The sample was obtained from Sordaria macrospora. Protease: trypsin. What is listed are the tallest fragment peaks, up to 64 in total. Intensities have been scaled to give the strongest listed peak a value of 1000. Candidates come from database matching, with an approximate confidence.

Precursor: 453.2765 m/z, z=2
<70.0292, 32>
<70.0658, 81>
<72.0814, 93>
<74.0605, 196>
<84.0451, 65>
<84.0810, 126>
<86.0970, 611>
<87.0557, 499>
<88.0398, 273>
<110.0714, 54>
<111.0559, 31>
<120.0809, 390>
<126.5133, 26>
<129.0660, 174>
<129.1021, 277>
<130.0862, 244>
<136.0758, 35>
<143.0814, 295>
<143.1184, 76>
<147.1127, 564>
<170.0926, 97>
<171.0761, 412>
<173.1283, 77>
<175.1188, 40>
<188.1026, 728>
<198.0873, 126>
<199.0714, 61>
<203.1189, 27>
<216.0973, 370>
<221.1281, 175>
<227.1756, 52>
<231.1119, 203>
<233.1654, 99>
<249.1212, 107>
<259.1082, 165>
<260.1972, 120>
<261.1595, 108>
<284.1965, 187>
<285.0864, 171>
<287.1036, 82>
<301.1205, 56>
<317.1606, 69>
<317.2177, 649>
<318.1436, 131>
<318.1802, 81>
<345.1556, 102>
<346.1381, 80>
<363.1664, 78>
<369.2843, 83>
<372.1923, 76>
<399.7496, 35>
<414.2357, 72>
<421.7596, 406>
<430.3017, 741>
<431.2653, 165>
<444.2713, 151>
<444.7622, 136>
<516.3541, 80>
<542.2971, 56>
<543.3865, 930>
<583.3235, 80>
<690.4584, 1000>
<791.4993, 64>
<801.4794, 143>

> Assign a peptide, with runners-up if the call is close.
1) NTFLLGIK 0.99

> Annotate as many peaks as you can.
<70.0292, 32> [?]
<70.0658, 81> [?]
<72.0814, 93> [?]
<74.0605, 196> [imm(T)]
<84.0451, 65> [?]
<84.0810, 126> [imm(K-NH3)]
<86.0970, 611> [imm(L/I)]
<87.0557, 499> [a1]
<88.0398, 273> [?]
<110.0714, 54> [?]
<111.0559, 31> [?]
<120.0809, 390> [imm(F)]
<126.5133, 26> [?]
<129.0660, 174> [?]
<129.1021, 277> [y1-H2O]
<130.0862, 244> [y1-NH3]
<136.0758, 35> [?]
<143.0814, 295> [?]
<143.1184, 76> [?]
<147.1127, 564> [y1]
<170.0926, 97> [?]
<171.0761, 412> [?]
<173.1283, 77> [?]
<175.1188, 40> [?]
<188.1026, 728> [a2]
<198.0873, 126> [b2-H2O]
<199.0714, 61> [b2-NH3]
<203.1189, 27> [?]
<216.0973, 370> [b2]
<221.1281, 175> [int(TF-CO)]
<227.1756, 52> [int(LL)]
<231.1119, 203> [int(TF-H2O)]
<233.1654, 99> [int(FL-CO)]
<249.1212, 107> [int(TF)]
<259.1082, 165> [?]
<260.1972, 120> [y2]
<261.1595, 108> [int(FL)]
<284.1965, 187> [int(LLG)]
<285.0864, 171> [?]
<287.1036, 82> [?]
<301.1205, 56> [?]
<317.1606, 69> [?]
<317.2177, 649> [y3]
<318.1436, 131> [?]
<318.1802, 81> [?]
<345.1556, 102> [b3-H2O]
<346.1381, 80> [b3-NH3]
<363.1664, 78> [b3]
<369.2843, 83> [?]
<372.1923, 76> [?]
<399.7496, 35> [?]
<414.2357, 72> [?]
<421.7596, 406> [?]
<430.3017, 741> [y4]
<431.2653, 165> [int(FLLG)]
<444.2713, 151> [p-H2O^2+]
<444.7622, 136> [p-NH3^2+]
<516.3541, 80> [?]
<542.2971, 56> [?]
<543.3865, 930> [y5]
<583.3235, 80> [?]
<690.4584, 1000> [y6]
<791.4993, 64> [y7]
<801.4794, 143> [?]